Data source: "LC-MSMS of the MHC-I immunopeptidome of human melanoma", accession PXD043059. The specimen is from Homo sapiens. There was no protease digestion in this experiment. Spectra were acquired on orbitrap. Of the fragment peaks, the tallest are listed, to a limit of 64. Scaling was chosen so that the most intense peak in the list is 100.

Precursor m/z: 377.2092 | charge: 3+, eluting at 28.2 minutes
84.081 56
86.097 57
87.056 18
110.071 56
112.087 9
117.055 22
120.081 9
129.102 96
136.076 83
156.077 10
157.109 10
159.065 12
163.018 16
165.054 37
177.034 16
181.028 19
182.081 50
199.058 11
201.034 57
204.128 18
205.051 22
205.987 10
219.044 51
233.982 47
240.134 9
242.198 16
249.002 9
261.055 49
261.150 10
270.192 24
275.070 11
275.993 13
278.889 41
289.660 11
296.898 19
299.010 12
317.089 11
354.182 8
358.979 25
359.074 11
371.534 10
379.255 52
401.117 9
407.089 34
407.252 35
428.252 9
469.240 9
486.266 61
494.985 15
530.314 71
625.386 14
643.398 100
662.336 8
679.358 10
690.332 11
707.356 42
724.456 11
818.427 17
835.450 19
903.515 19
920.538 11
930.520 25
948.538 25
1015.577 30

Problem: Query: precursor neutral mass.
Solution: 1128.606 Da; that is (m/z − 1.00728) times 3.

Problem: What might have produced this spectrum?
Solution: RIHNGEKLY (near certain)

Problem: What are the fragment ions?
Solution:
Imm-K-NH3 84.081
Imm-L/I 86.097
Imm-N 87.056
Imm-H 110.071
Imm-R-NH3 112.087
Imm-Y 136.076
y1 182.081
b3^2 204.128
a2 242.198
b4^2 261.150
b2 270.192
b5^2 289.660
b6^2 354.182
p-NH3^3 371.534
a3 379.255
b3 407.252
internal GEKL 428.252
a6 679.358
b6-NH3 690.332
b6 707.356
b7-NH3 818.427
b7 835.450
a8 920.538
b8-H2O 930.520
b8 948.538

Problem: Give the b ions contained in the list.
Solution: b2, b3, b4, b5, b6, b7 and b8.